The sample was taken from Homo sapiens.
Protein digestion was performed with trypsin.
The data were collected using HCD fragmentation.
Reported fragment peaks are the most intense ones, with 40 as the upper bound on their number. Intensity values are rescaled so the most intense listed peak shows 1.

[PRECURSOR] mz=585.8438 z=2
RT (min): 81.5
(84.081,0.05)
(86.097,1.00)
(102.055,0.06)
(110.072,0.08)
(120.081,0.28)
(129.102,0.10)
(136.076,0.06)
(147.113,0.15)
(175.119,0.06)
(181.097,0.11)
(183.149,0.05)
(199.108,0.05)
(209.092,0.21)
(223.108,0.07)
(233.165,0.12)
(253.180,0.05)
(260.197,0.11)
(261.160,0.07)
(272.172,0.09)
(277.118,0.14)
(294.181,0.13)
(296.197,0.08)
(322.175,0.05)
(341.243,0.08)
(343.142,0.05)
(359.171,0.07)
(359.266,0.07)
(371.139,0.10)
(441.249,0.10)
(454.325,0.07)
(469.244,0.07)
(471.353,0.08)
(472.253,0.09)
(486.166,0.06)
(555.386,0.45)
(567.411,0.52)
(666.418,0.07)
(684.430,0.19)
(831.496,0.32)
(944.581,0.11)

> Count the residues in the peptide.
It contains 10 residues.

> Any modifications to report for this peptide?
The answer is no.

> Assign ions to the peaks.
[(84.081, "K-NH3 immonium"), (86.097, "L/I immonium"), (102.055, "a1"), (120.081, "F immonium"), (129.102, "y1-H2O"), (147.113, "y1"), (199.108, "a2"), (209.092, "b2-H2O"), (233.165, "int(IF-CO)"), (260.197, "y2"), (261.160, "int(IF)"), (277.118, "int(FE)"), (296.197, "int(PVV)"), (322.175, "b3-H2O"), (359.266, "y3"), (469.244, "b4-H2O"), (555.386, "y5"), (666.418, "y6-H2O"), (684.430, "y6"), (831.496, "y7"), (944.581, "y8")]

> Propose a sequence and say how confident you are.
EPIFEPVVLK (confidence 99%)

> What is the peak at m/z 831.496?
That's y7 at m/z 831.496, in other words the last 7 residues (FEPVVLK), charge 1+.

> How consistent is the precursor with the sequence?
The expected m/z is 585.8421, making the error +2.9 ppm.

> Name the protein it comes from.
Autism susceptibility gene 2 protein (AUTS2, Q8WXX7), residues 287 to 296.

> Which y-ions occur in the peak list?
y1, y2, y3, y5, y6, y7 and y8.